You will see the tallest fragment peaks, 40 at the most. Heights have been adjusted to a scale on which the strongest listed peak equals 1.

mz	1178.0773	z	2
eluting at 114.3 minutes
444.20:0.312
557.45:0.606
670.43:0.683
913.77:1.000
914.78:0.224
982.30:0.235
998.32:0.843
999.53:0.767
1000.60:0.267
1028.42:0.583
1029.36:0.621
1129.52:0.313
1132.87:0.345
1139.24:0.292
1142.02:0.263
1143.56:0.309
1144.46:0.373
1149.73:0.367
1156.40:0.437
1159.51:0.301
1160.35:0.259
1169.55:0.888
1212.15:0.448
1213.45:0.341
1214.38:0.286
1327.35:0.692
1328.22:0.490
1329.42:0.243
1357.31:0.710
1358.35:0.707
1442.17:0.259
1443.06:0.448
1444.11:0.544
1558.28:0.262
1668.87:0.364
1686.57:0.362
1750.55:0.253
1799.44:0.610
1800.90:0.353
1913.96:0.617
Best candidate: [+229.1629]-DVILQDDDVDC[+57.0215]TMTEK[+229.1629]
Est. probability: 90%
Competing matches: none
PTMs: a TMT 6/10/11-plex tag on the N-terminus, carbamidomethylation on C11 and a TMT 6/10/11-plex tag on K16; Chemical formula: C92[13C]8H165N21[15N]2O37S2; Precursor mass error: +0.6 ppm; Backbone bonds with an ion: 7 of 15; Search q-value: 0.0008; Residues the ladder does not order: D1-V2, Q5-D6, V9-D10, C11-K16
Identified fragments: 998.32 (y6) | 1357.31 (b10) | 1358.35 (b10 iso1) | 1327.35 (y9) | 670.43 (b4) | 557.45 (b3) | 1028.42 (b7) | 1328.22 (y9 iso1) | 1212.15 (y8) | 444.20 (b2) | 1143.56 (b8) | 1442.17 (y10)

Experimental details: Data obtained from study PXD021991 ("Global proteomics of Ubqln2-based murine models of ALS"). Species in the dataset: Homo sapiens and Mus musculus. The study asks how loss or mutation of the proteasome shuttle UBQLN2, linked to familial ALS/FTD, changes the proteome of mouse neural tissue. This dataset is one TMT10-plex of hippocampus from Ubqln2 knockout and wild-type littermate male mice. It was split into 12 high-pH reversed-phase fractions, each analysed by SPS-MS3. Sample details: material: hippocampus; tmt channels: Ubqln2 knockout and wild type littermates mixed; method: TMT10-plex SPS-MS3, Orbitrap Fusion; fraction: 5. The digesting enzyme was trypsin. Which fragmentation method? CID. Low-resolution MS/MS; allow 0.5 m/z on fragment masses.